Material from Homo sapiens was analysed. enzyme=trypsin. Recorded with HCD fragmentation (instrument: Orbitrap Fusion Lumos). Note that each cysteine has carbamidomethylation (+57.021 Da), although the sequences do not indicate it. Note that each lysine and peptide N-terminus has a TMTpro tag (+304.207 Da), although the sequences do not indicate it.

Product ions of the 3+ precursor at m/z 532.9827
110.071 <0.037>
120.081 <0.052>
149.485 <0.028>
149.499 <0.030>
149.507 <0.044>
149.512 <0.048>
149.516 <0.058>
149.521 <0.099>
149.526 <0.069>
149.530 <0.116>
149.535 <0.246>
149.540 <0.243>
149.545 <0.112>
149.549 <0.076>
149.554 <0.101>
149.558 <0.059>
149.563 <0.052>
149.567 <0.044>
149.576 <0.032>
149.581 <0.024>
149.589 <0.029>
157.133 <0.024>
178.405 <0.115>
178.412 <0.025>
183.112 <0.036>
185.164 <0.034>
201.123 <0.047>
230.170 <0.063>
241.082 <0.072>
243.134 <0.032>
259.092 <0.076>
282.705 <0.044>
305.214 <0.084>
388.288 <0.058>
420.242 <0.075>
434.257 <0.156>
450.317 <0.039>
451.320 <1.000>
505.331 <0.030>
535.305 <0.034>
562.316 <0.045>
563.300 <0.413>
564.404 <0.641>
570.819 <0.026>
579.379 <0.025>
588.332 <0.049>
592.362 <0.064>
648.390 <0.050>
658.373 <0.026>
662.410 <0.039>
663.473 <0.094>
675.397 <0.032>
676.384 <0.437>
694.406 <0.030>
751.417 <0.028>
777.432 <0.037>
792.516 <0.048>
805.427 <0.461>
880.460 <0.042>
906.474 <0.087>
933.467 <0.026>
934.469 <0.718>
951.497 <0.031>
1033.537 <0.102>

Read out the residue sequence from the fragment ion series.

Neutral mass 1595.926 Da (precursor m/z 532.9827, 3+).

Stepping through the y ions from the C-terminus, beginning from water plus a proton (19.018):
y1 451.320: +432.302 = K(+304.21)
y2 564.404: +113.084 = L/I
y3 663.473: +99.069 = V
y4 792.516: +129.043 = E
Subtract the last y ion from the whole peptide (MH+): 804.42 = a gap that this step does not resolve

Reading the b ions from the N-terminus, with a proton (1.007) as the start:
b1 434.257: +433.250 = E with the terminal +304.21
b2 563.300: +129.043 = E
b3 676.384: +113.084 = L/I
b4 805.427: +129.043 = E
b5 934.469: +129.042 = E
b6 1033.537: +99.068 = V
Mass difference, last b ion to MH+ minus H2O: 545.39 = perhaps K(+304.21) + L/I (order unknown)

Answer: the peptide is EELEEVIK, with calculated mass 1595.927 Da. The ladders do not distinguish L from I.

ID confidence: very strong, 99%
What each peak is: 241.082 internal EE-H2O, 243.134 internal EL, 259.092 internal EE, 282.705 y2++, 305.214 tag ion, 434.257 b1, 451.320 y1, 535.305 a2, 563.300 b2, 564.404 y2, 648.390 a3, 658.373 b3-H2O, 663.473 y3, 676.384 b3, 777.432 a4, 792.516 y4, 805.427 b4, 906.474 a5, 934.469 b5, 1033.537 b6